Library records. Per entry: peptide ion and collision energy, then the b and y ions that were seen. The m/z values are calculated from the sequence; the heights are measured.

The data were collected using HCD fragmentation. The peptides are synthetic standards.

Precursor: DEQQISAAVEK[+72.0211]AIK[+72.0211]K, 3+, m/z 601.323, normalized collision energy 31
147.113 77 y1
245.077 27 b2
347.229 100 y2
373.135 16 b3
430.758 8 y6++
460.313 21 y3
501.194 20 b4
515.811 1 y8++
531.350 22 y4
551.329 3 y9++
614.278 18 b5
728.370 1 b13++
731.466 18 y5
772.347 7 b7
828.428 6 b14++
843.384 17 b8
860.509 46 y6
942.453 9 b9
959.577 25 y7
1030.614 9 y8
1071.495 7 b10
1101.651 1 y9
1188.683 7 y10
1271.611 2 b11

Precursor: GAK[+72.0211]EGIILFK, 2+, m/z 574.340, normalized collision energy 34
129.066 22 b2
147.113 44 y1
294.181 75 y2
329.182 85 b3
407.265 52 y3
458.225 5 b4
510.310 21 y8++
515.246 4 b5
520.349 35 y4
628.330 6 b6
633.433 7 y5
690.455 81 y6
741.414 3 b7
819.497 100 y7
1019.614 25 y8

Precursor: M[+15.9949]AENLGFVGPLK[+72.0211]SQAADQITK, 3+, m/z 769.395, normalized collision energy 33
147.113 30 y1
219.080 20 b2
248.160 29 y2
338.187 10 y6++
348.122 10 b3
361.245 13 y3
462.165 12 b4
489.303 17 y4
575.249 23 b5
604.330 22 y5
632.271 14 b6
673.345 4 b12++
675.367 23 y6
686.378 12 y12++
714.888 6 y13++
746.404 54 y7
764.422 10 y14++
779.339 25 b7
874.463 19 y8
878.408 12 b8
935.429 15 b9
961.495 100 y9
1145.566 6 b11
1161.611 32 y10
1274.695 8 y11
1371.748 7 y12
1428.769 14 y13

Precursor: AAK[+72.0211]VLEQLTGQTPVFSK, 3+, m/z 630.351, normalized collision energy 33
143.081 100 b2
147.113 37 y1
234.145 19 y2
343.198 26 b3
381.213 7 y3
442.266 13 b4
555.350 9 b5
577.334 14 y5
678.382 6 y6
806.441 8 y7
812.451 8 b7
964.510 10 y9

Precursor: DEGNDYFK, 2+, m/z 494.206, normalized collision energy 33
147.113 36 y1
245.077 33 b2
294.181 47 y2
302.098 4 b3
457.245 20 y3
531.168 2 b5
572.271 16 y4
686.314 8 y5
743.336 100 y6

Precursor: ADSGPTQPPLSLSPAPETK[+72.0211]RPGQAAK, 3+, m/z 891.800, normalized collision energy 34
147.113 5 y1
187.071 3 b2
218.150 3 y2
331.125 2 b4
428.178 3 b5
514.796 1 y9++
529.225 3 b6
571.320 5 y6
627.844 10 y11++
657.284 8 b7
711.889 6 y13++
727.421 4 y7
755.405 5 y14++
811.947 2 y15++
855.463 7 y16++
912.005 2 y17++
927.537 2 y8
960.531 12 y18++
1009.057 100 y19++
1028.585 3 y9
1254.680 19 y11
1325.717 6 y12
1422.770 35 y13
1509.802 15 y14
1622.886 3 y15
1709.918 3 y16

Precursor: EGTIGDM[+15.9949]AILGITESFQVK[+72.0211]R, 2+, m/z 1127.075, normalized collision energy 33
175.119 52 y1
288.119 9 b3
375.235 10 y2
474.303 9 y3
749.430 7 y5
791.324 7 b8
836.462 19 y6
965.505 18 y7
1066.553 66 y8
1179.637 18 y9
1236.658 100 y10
1349.742 96 y11
1462.826 23 y12
1533.864 16 y13

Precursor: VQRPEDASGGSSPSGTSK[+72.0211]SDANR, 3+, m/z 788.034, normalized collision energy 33
228.134 20 b2
360.199 41 y3
562.258 61 y5
596.284 73 y11++
678.313 23 b14++
725.358 39 b6
762.374 35 y6
849.406 88 y7
883.427 39 b8
940.448 37 b9
950.454 30 y8
997.470 83 b10
1007.475 72 y9
1094.491 100 b22++
1094.507 100 y10
1171.534 32 b12
1191.560 59 y11

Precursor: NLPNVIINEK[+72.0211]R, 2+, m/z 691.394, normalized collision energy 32
175.119 25 y1
228.134 24 b2
325.187 6 b3
375.235 14 y2
422.748 2 y6++
439.230 4 b4
504.278 10 y3
538.298 7 b5
577.830 66 y9++
618.321 65 y4
634.372 11 y10++
651.382 3 b6
731.405 96 y5
764.466 1 b7
844.489 82 y6
943.557 32 y7
1057.600 22 y8
1154.653 100 y9

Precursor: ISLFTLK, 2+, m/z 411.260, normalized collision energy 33
147.113 54 y1
201.123 66 b2
260.197 62 y2
361.245 71 y3
508.313 40 y4
621.397 38 y5
708.429 100 y6

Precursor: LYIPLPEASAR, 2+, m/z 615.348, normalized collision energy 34
175.119 30 y1
246.156 1 y2
277.155 39 b2
315.664 12 y6++
404.225 5 y4
420.732 3 y8++
477.274 2 y9++
533.268 1 y5
630.321 34 y6
743.405 6 y7
840.457 100 y8
953.541 8 y9

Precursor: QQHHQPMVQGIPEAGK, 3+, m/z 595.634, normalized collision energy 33
147.113 34 y1
204.134 15 y2
251.137 9 y5++
257.124 4 b2
266.125 6 b4++
275.171 30 y3
330.154 8 b5++
378.680 15 b6++
394.183 6 b3
404.214 4 y4
444.201 16 b7++
493.735 9 b8++
501.267 100 y5
531.242 42 b4
563.800 9 y11++
586.275 21 b10++
614.351 5 y6
659.301 9 b5
671.372 27 y7
696.359 4 y13++
799.431 11 y8
887.394 4 b7
898.499 14 y9

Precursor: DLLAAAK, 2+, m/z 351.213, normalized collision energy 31
147.113 22 y1
218.150 19 y2
229.118 33 b2
237.158 5 y5++
289.187 19 y3
293.700 1 y6++
360.224 46 y4
413.239 1 b4
473.308 100 y5
484.277 1 b5
586.392 2 y6

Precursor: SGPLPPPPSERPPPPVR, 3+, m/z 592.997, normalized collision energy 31
145.061 1 b2
175.119 7 y1
186.124 1 y3++
242.114 41 b3
274.187 1 y2
355.198 5 b4
409.753 1 y7++
452.250 1 b5
468.293 1 y4
517.791 1 y9++
566.317 2 y10++
606.822 2 b12++
614.844 17 y11++
646.356 1 b7
655.349 2 b13++
662.398 3 y6
663.370 30 y12++
703.875 4 b14++
711.896 100 y13++
752.401 1 b15++
768.438 2 y14++
816.965 1 y15++
818.500 1 y7
845.475 1 y16++
947.542 1 y8
1131.627 1 y10
1212.637 1 b12
1228.680 1 y11
1325.732 1 y12